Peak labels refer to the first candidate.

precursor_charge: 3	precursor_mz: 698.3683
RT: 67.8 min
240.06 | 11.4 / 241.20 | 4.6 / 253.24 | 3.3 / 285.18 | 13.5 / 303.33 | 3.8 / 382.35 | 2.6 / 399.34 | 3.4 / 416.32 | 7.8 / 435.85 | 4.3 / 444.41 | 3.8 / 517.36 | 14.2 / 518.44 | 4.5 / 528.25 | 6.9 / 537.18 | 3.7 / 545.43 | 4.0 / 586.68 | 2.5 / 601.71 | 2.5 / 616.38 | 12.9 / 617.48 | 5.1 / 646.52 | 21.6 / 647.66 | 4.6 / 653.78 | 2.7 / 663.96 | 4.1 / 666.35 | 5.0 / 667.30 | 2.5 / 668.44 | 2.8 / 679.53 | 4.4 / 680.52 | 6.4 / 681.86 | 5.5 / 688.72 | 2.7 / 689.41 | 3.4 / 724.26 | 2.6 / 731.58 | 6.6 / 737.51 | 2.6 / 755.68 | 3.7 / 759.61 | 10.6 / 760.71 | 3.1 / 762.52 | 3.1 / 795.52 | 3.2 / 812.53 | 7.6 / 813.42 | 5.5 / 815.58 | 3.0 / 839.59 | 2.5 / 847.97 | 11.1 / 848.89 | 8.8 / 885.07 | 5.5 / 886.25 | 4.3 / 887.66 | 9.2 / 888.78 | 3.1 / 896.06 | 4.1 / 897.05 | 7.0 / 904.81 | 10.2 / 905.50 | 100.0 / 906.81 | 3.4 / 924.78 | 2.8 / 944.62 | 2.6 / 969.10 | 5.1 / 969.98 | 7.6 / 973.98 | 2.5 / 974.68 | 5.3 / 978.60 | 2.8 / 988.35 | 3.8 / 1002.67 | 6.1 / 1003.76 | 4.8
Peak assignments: 285.18 -> b(2)+ or y(2)-H2O+, 303.33 -> y(2)+, 416.32 -> y(3)+, 517.36 -> y(4)+, 518.44 -> y(4)+ isotope, 616.38 -> b(5)-NH3+, 617.48 -> b(5)-NH3+ isotope, 646.52 -> y(5)+, 647.66 -> y(5)+ isotope, 759.61 -> y(6)+, 760.71 -> y(6)+ isotope, 762.52 -> b(6)+, 812.53 -> y(13)++, 847.97 -> y(14)++, 887.66 -> y(7)+, 888.78 -> y(7)+ isotope, 904.81 -> y(15)++, 969.10 -> y(16)++, 978.60 -> b(8)+, 1002.67 -> y(8)+, 1003.76 -> y(8)+ isotope
ID: (+57.02)-VKNAYEESLDQLETLKR
Confidence: leaning
Next best: VK(+57.02)NAYEESLDQLETLKR - doubtful
The site of the modification is ambiguous.
From protein: Myosin-4 (Myh4, Q5SX39) | Location: 1488-1504 | Organism: Mus musculus

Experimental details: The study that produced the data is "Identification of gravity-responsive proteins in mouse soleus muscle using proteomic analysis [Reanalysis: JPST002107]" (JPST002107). Organism: Mus musculus. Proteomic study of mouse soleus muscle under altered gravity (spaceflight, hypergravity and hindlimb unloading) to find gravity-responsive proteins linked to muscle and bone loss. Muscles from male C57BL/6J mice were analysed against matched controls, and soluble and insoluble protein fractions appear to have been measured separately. Proteins were cut into peptides with trypsin. Run on LTQ Orbitrap Elite, fragmented with CID. Fragment m/z values are accurate only to about 0.5.